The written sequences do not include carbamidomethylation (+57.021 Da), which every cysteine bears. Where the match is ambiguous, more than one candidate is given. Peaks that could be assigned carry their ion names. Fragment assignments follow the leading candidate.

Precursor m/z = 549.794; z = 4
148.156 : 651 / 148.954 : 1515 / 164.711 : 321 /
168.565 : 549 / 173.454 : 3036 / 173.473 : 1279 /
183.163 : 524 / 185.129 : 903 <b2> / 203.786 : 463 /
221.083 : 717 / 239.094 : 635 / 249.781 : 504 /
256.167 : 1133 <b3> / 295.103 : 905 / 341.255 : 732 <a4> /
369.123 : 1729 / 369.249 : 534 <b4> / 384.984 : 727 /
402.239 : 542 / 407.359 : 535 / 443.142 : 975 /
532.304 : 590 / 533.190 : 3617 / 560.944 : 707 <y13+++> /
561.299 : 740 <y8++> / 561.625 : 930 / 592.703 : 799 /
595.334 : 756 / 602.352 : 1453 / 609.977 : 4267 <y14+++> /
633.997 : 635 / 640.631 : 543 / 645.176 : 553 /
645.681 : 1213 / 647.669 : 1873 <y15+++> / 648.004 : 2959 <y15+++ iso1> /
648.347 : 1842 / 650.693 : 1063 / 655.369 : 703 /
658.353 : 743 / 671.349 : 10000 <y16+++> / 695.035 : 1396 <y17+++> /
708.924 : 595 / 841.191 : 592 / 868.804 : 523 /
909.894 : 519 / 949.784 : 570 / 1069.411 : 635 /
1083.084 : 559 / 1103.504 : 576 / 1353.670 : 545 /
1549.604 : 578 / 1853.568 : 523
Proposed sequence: LAALFPDLFSRENYDRLR
Estimated confidence: 0.90
Other possibilities: none
Mods: none
Molecular formula: C100H154N28O28
Calculated mass: 2195.1487 Da
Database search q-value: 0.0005
Order not shown by the fragments: P6-S10, R11-R18

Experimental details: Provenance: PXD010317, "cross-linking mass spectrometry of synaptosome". Origin (species): Mus musculus. Conditions of this sample: run type: fraction series; strain: C57BL/6; material: hippocampus; extract: synaptosome fraction; treatment: DSSO cross-linking; fraction: SCX fraction 19. Proteolytic enzyme: trypsin. Acquired on LTQ Orbitrap Elite with CID.